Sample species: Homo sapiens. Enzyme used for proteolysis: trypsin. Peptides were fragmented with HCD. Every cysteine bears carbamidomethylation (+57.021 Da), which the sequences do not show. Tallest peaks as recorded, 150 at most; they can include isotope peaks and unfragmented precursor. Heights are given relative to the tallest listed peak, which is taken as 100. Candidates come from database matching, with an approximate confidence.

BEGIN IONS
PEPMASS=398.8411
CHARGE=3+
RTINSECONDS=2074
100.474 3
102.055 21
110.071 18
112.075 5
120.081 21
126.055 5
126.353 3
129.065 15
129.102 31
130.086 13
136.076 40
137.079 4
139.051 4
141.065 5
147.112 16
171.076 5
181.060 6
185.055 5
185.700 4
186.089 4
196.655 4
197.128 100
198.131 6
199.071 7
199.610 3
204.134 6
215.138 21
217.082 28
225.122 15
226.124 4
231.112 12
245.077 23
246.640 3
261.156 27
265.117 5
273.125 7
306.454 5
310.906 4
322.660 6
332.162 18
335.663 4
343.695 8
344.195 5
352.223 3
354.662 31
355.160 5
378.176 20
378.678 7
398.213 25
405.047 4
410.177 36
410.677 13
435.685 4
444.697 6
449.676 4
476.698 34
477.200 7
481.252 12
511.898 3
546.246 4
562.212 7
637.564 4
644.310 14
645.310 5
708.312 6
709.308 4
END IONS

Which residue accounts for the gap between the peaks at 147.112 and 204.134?
With a residue mass of 57.021, glycine (G) matches the gap of 57.022.

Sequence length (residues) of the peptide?
10 residues in total.

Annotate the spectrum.
147.11 is y1+ +K, 204.13 is y2+ +G, 261.16 is y3+ +G, 199.61 is y4++ +H, 273.13 is y5++ +M[Oxidation], 708.31 is y6+ +Y, 354.66 is y6++, 476.70 is y8++ +DE, 129.10 is y1-H2O+, 130.09 is y1-NH3+, 481.25 is y5-CH4SO+, 644.31 is y6-CH4SO+, 322.66 is y6-CH4SO++, 410.18 is y7-H2O++, 444.70 is y8-CH4SO++, 225.12 is b2-H2O+, 102.06 is a1+, 215.14 is a2+, 217.08 is int. DE-CO, 245.08 is int. DE, 110.07 is H immonium, 136.08 is Y immonium, 137.08 is Y immonium M+1, 226.12 is b2-H2O+ M+1, 410.68 is y7-H2O++ M+1, 477.20 is y8++ M+1, 645.31 is y6-CH4SO+ M+1

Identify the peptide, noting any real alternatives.
ELDEYM[Oxidation]HGGK
Confidence in the match: 99%

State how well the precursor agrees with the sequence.
The m/z should be 398.8414 in theory, so the error is -0.7 ppm.

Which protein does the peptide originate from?
Phosphorylated adapter RNA export protein (PHAX, Q9H814), residues 174 to 183.